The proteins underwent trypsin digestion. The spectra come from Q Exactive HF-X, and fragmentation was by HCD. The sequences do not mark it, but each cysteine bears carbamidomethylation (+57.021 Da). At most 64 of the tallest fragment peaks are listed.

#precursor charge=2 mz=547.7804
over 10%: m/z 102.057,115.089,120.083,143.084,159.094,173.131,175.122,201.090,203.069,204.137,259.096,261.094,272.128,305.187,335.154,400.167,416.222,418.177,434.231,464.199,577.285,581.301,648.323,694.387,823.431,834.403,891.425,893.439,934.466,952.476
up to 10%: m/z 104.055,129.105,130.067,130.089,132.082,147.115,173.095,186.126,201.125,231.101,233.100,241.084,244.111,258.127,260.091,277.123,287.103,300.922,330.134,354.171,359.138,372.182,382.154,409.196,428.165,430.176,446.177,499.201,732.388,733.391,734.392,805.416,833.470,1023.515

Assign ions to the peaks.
[(143.084, "b2"), (115.089, "a2"), (581.301, "y5"), (305.187, "y3"), (694.387, "y6"), (823.431, "y7"), (952.476, "y8"), (434.231, "y4"), (204.137, "y2"), (259.096, "EE internal"), (102.057, "Imm-E"), (120.083, "Imm-F"), (272.128, "b3"), (201.090, "AE internal"), (891.425, "b8"), (934.466, "y8-18"), (416.222, "y4-18"), (354.171, "EEL-18 internal"), (330.134, "AEE internal"), (241.084, "EE-18 internal"), (129.105, "y1-18"), (173.095, "AE-28 internal"), (805.416, "y7-18"), (277.123, "FE internal"), (147.115, "y1"), (231.101, "ET internal"), (372.182, "EEL internal"), (1023.515, "y9"), (130.089, "y1-17"), (186.126, "y2-18")]

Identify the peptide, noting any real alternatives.
* AAEELFETGK | 99%

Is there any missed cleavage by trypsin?
No missed cleavages.

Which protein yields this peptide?
MBL fold metallo-hydrolase (yqgX, A0A1D2KCQ7, Brochothrix thermosphacta), residues 104 to 113.